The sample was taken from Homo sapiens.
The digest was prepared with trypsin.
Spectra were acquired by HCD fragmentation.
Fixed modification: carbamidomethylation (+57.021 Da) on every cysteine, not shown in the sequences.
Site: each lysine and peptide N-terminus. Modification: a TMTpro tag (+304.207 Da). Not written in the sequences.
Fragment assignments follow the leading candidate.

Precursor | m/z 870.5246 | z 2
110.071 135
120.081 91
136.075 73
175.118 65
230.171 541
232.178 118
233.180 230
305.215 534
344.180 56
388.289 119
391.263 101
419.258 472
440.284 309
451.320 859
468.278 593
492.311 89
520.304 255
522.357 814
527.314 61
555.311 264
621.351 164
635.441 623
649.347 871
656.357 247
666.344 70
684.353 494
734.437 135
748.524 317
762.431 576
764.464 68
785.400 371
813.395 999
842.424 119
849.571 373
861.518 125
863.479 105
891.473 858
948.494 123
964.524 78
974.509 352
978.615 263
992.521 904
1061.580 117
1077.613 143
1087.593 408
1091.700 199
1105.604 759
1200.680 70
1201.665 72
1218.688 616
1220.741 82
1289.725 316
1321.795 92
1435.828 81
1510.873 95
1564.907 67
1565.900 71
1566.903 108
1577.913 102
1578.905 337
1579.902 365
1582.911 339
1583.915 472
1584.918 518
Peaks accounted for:
| m/z | ion |
|---|---|
| 451.32 | y1 +K |
| 522.36 | y2 +A |
| 635.44 | y3 +L |
| 748.52 | y4 +L |
| 849.57 | y5 +T |
| 978.62 | y6 +E |
| 1091.70 | y7 +L |
| 1220.74 | y8 +E |
| 1321.80 | y9 +T |
| 419.26 | b1 +N |
| 520.30 | b2 +T |
| 649.35 | b3 +E |
| 762.43 | b4 +L |
| 891.47 | b5 +E |
| 992.52 | b6 +T |
| 1105.60 | b7 +L |
| 1218.69 | b8 +L |
| 1289.73 | b9 +A |
| 974.51 | b6-18 |
| 1087.59 | b7-18 |
| 1200.68 | b8-18 |
| 1201.67 | b8-17 |
| 391.26 | a1 |
| 492.31 | a2 |
| 621.35 | a3 |
| 734.44 | a4 |
| 863.48 | a5 |
| 964.52 | a6 |
| 1077.61 | a7 |
| 861.52 | precursor-18^2 |
| 344.18 | int(TEL) |
| 305.22 | tag ion |
What it could be:
  NTELETLLAK (99%)
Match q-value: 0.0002
Source protein: E3 ubiquitin-protein ligase Midline-1 (MID1, O15344)
Protein positions: 234-243
Species: Homo sapiens
Order not shown by the fragments: none